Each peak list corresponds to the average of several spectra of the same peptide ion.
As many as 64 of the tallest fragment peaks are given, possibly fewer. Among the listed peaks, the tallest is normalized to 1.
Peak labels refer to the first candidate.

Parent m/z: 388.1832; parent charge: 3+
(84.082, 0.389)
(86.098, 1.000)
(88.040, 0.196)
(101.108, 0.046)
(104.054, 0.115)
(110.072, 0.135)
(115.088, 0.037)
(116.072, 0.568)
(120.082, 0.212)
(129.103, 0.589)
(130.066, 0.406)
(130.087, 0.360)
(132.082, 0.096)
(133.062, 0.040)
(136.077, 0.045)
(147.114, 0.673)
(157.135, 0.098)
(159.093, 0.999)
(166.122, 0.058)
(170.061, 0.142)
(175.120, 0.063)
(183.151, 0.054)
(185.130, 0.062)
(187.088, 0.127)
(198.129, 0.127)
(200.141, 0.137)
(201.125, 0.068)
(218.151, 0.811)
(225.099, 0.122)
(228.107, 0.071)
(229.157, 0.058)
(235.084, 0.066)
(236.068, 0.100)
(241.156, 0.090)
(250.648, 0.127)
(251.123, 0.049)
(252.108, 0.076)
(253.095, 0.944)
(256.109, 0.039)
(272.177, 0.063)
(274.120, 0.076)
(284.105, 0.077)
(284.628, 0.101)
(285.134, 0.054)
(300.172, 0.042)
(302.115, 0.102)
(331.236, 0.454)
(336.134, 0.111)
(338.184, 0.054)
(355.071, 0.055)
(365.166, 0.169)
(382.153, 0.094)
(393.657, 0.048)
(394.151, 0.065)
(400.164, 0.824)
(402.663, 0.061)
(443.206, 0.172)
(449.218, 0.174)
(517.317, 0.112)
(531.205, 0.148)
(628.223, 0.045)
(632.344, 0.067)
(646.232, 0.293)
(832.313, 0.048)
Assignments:
86.098,imm(L/I)
159.093,imm(W)
253.095,b2
400.164,b3
218.151,y2
147.114,y1
129.103,y1-H2O
331.236,y3
84.082,imm(K-NH3)
130.087,y1-NH3
646.232,b5
120.082,imm(F)
88.040,a1
531.205,b4
200.141,y2-H2O
110.072,imm(H)
250.648,y4-NH3^2+
225.099,a2
104.054,imm(M)
517.317,y4
302.115,internal DW
157.135,internal LA-CO
382.153,b3-H2O
274.120,internal DW-CO
201.125,y2-NH3
632.344,y5
235.084,b2-H2O
394.151,internal FMD
272.177,internal WL-CO
185.130,internal LA
166.122,y3^2+
285.134,internal HF
832.313,b6
101.108,imm(K)
628.223,b5-H2O
300.172,internal WL
Proposed sequence: DHFMDWLAK (prob. 0.99)
Molecular formula: C54H75N13O14S | Theoretical neutral mass: 1161.5277 Da | Matched intensity: 75% | Cleavages seen: 7 of 8 | Species: Escherichia coli

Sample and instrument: Sample organism: Escherichia coli. Fragmentation used: HCD.